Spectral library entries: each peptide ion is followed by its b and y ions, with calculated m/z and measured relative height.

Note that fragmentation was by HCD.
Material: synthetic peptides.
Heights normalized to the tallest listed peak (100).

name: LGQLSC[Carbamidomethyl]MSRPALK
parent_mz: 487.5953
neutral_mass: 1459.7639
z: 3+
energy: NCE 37
MZ: [147.11,171.11,260.20,299.17,428.29,481.75,525.27,581.81,584.39,671.42,802.46,962.49,1049.52,1162.61]
RelativeIntensity: [62,34,22,38,34,28,64,12,7,41,64,58,100,27]
assignment: ["y1","b2","y2","b3","y4","y8^2","y9^2","y10^2","y5","y6","y7","y8","y9","y10"]

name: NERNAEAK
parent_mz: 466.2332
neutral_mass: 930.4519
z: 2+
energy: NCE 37
MZ: [147.11,218.15,244.09,257.62,293.14,344.69,347.19,357.66,400.19,418.23,514.24,532.27,585.27,688.37,714.32,785.35]
RelativeIntensity: [55,51,5,1,4,2,2,1,9,2,15,3,30,4,100,18]
assignment: ["y1","y2","b2","b4^2","b5^2","y6^2","y3","b6^2","b3","y4","b4","y5","b5","y6","b6","b7"]

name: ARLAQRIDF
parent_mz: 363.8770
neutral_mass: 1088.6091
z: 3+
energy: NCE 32
MZ: [166.09,228.15,281.11,341.23,348.72,405.26,412.27,462.77,540.33,550.30,678.36]
RelativeIntensity: [67,60,10,45,86,7,32,100,21,18,13]
assignment: ["y1","b2","y2","b3","b6^2","b7^2","b4","b8^2","b5","y4","y5"]

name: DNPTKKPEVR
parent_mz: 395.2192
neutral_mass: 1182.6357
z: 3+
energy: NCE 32
MZ: [175.12,230.08,250.65,274.19,314.69,378.74,429.26,477.79,500.28,505.27,628.38,756.47,857.52]
RelativeIntensity: [58,19,9,33,8,10,29,48,100,8,33,17,7]
assignment: ["y1","b2","y4^2","y2","y5^2","y6^2","y7^2","y8^2","y4","b9^2","y5","y6","y7"]

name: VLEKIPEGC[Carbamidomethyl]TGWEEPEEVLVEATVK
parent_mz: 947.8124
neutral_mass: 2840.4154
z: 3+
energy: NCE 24
MZ: [147.11,213.16,246.18,342.20,347.23,418.27,470.30,547.31,583.38,592.80,607.34,646.38,671.86,680.43,685.84,736.38,750.36,759.46,809.48,814.88,829.42,857.93,858.53,863.41,866.50,908.45,987.57,992.45,1016.98,1026.53,1041.99,1098.53,1116.61,1127.58,1130.03,1148.06,1184.60,1186.57,1212.59,1213.67,1250.62,1315.14,1342.71,1370.68,1371.68,1471.75,1499.72,1628.76,1657.83,1714.85]
RelativeIntensity: [3,13,3,7,4,8,17,17,55,3,84,18,21,2,9,4,18,26,8,23,4,1,13,2,3,3,11,5,1,6,3,4,8,7,24,2,18,6,1,100,3,6,26,9,8,19,7,19,1,2]
assignment: ["y1","b2","y2","b3","y3","y4","b4","y5","b5","b11^2","y11^2","y6","y12^2","b6","b12^2","y13^2","b13^2","y7","b7","b14^2","y14^2","y15^2","y8","b15^2","b8","y16^2","y9","b17^2","y18^2","b9","b18^2","b19^2","y10","b10","y20^2","b20^2","b11","y21^2","b21^2","y11","y22^2","y23^2","y12","b12","y24^2","y13","b13","b14","y14","y15"]

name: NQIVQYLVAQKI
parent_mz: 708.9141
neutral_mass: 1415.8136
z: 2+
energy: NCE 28
MZ: [132.10,243.11,260.20,356.19,388.26,455.26,459.29,558.36,583.32,651.89,671.45,746.38,834.51,859.47,958.54,962.57,1029.57,1061.64,1174.72]
RelativeIntensity: [3,100,26,64,7,12,32,19,4,2,14,7,20,7,9,35,4,66,42]
assignment: ["y1","b2","y2","b3","y3","b4","y4","y5","b5","y11^2","y6","b6","y7","b7","b8","y8","b9","y9","y10"]

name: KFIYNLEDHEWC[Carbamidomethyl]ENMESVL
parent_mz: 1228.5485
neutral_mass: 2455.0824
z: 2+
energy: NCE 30
MZ: [132.10,276.17,389.25,552.32,779.45,818.37,882.89,939.91,1005.43,1023.51,1069.95,1090.97,1113.47,1160.57,1163.00,1289.62]
RelativeIntensity: [7,12,22,15,14,9,38,100,64,19,76,9,73,12,29,24]
assignment: ["y1","b2","b3","b4","b6","b12^2","b13^2","b14^2","b15^2","b8","b16^2","y17^2","b17^2","b9","b18^2","b10"]

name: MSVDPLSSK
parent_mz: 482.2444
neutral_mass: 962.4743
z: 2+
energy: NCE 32
MZ: [147.11,219.08,234.14,266.16,318.15,321.18,433.18,434.26,531.31,646.34,745.41,832.44]
RelativeIntensity: [4,28,5,3,2,17,3,3,100,35,36,69]
assignment: ["y1","b2","y2","y5^2","b3","y3","b4","y4","y5","y6","y7","y8"]

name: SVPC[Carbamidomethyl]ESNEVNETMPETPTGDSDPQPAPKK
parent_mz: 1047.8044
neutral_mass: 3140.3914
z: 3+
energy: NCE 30
MZ: [147.11,187.11,284.16,372.26,383.23,443.30,540.35,570.29,620.81,669.34,719.86,765.46,832.91,880.49,898.43,903.35,967.52,1070.50,1082.55,1139.57,1240.62,1337.67,1438.72,1567.76,1664.81,1795.85]
RelativeIntensity: [4,8,1,26,8,4,42,2,2,23,13,100,25,4,4,2,12,1,4,9,7,42,7,2,22,2]
assignment: ["y1","b2","b3","y3","y7^2","y4","y5","y11^2","y12^2","y13^2","y14^2","y7","y16^2","y8","y17^2","b8","y9","y20^2","y10","y11","y12","y13","y14","y15","y16","y17"]

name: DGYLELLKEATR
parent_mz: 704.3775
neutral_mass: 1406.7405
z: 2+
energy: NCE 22
MZ: [175.12,276.17,336.12,347.20,449.20,476.25,480.28,536.82,578.25,604.34,618.35,646.86,691.33,717.43,804.41,830.51,932.51,959.55,1061.55,1072.64,1132.59,1233.64]
RelativeIntensity: [8,6,21,11,12,26,9,28,21,28,9,100,22,29,18,23,5,21,8,6,5,4]
assignment: ["y1","y2","b3","y3","b4","y4","y8^2","y9^2","b5","y5","y10^2","y11^2","b6","y6","b7","y7","b8","y8","b9","y9","b10","b11"]

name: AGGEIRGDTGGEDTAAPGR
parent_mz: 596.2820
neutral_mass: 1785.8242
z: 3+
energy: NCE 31
MZ: [129.07,165.10,175.12,186.09,200.62,232.14,286.66,315.13,329.19,400.23,429.21,457.72,471.27,486.23,516.24,550.75,572.32,584.32,608.27,658.79,680.32,687.34,694.31,736.86,756.36,801.38,829.89,857.41,858.40,873.41,914.43,971.45,1100.50,1215.52]
RelativeIntensity: [80,6,5,8,2,4,4,12,85,97,7,3,100,12,4,13,54,9,26,21,7,56,5,13,15,8,13,13,18,6,20,34,22,13]
assignment: ["b2","y3^2","y1","b3","y4^2","y2","y6^2","b4","y3","y4","b9^2","b10^2","y5","b11^2","y11^2","b12^2","y6","b6","b13^2","b14^2","y14^2","y7","b15^2","y15^2","b8","y16^2","y17^2","b9","y18^2","y9","b10","b11","b12","b13"]

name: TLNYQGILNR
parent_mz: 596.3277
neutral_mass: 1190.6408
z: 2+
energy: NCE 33
MZ: [175.12,215.14,289.16,329.18,350.71,402.25,432.24,492.25,515.33,572.35,700.41,863.47,977.52]
RelativeIntensity: [36,73,18,34,4,33,6,12,11,95,68,55,100]
assignment: ["y1","b2","y2","b3","y6^2","y3","y7^2","b4","y4","y5","y6","y7","y8"]

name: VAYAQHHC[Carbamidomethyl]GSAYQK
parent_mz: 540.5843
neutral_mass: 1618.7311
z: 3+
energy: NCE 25
MZ: [147.11,171.11,334.18,475.71,484.21,544.24,591.76,608.27,643.79,673.29,725.32,737.32,760.84,813.36]
RelativeIntensity: [4,21,3,3,23,7,4,10,25,5,100,6,49,3]
assignment: ["y1","b2","b3","y8^2","b8^2","y9^2","b11^2","y10^2","y11^2","b12^2","y12^2","b13^2","y13^2","y7"]

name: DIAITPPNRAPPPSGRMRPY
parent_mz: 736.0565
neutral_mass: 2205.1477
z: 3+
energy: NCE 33
MZ: [182.08,229.12,279.13,300.16,413.24,514.29,530.77,614.82,708.39,749.89,798.41,846.94,897.47,954.01,963.48,989.53,1049.57]
RelativeIntensity: [21,84,14,100,12,10,5,7,6,7,8,76,53,18,5,32,7]
assignment: ["y1","b2","y2","b3","b4","b5","y9^2","y11^2","b7","y13^2","y14^2","y15^2","y16^2","y17^2","y8","y18^2","b10"]